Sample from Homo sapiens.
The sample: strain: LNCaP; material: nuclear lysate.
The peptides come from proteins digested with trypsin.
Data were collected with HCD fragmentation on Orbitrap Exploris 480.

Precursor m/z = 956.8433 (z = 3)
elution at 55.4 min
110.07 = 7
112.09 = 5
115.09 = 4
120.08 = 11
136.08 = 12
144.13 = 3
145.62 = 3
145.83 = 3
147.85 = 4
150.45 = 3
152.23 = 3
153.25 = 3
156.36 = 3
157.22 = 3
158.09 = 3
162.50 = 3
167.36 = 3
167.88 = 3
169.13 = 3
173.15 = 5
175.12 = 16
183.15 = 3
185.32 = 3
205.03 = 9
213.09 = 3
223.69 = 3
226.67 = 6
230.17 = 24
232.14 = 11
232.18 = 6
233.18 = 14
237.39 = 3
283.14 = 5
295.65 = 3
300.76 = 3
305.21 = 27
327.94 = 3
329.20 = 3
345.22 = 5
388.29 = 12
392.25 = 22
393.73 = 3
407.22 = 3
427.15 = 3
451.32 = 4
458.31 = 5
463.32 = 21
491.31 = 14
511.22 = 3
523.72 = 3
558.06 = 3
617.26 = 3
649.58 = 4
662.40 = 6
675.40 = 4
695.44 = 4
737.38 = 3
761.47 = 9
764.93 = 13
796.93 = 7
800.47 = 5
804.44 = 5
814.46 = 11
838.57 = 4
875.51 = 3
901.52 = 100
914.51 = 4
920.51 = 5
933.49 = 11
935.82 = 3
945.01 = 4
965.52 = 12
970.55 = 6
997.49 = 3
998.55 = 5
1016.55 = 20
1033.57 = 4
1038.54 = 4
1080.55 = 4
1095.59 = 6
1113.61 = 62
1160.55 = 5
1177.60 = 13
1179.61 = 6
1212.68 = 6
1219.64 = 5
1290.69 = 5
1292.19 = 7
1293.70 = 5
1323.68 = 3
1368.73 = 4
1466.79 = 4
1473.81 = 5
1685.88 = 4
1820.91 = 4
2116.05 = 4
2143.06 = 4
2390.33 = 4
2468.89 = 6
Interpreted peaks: [(112.09, "imm R-NH3"), (120.08, "imm F"), (136.08, "imm Y"), (158.09, "y1-NH3"), (175.12, "y1"), (232.14, "y2"), (305.21, "tag ion"), (345.22, "y3"), (392.25, "b1"), (458.31, "y4"), (463.32, "a2"), (491.31, "b2"), (662.40, "y6"), (675.40, "b4-CH4SO"), (695.44, "YK(+304.21)V internal"), (761.47, "y7"), (796.93, "b8^2"), (804.44, "b5-CH4SO"), (901.52, "y9-CH4SO"), (933.49, "b6-CH4SO"), (965.52, "y9"), (997.49, "b6"), (1016.55, "y10-CH4SO"), (1080.55, "y10"), (1113.61, "y11-CH4SO"), (1160.55, "b7"), (1177.60, "y11"), (1212.68, "y12-CH4SO")]
Candidate: (+304.21)-SVM(+15.99)TEEYK(+304.21)VPDGM(+15.99)VGFIIGR - 0.99
Molecular formula: C115[13C]14H208N26[15N]4O38S2; Matched intensity: 55%; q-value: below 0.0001; Protein match: Far upstream element-binding protein 1 (FUBP1, Q96AE4); Protein positions: 99-118; Organism: Homo sapiens; Precursor neutral mass: 2867.508 Da; Residues whose order the peaks leave open: M3-E6, G12-M13, G15-F16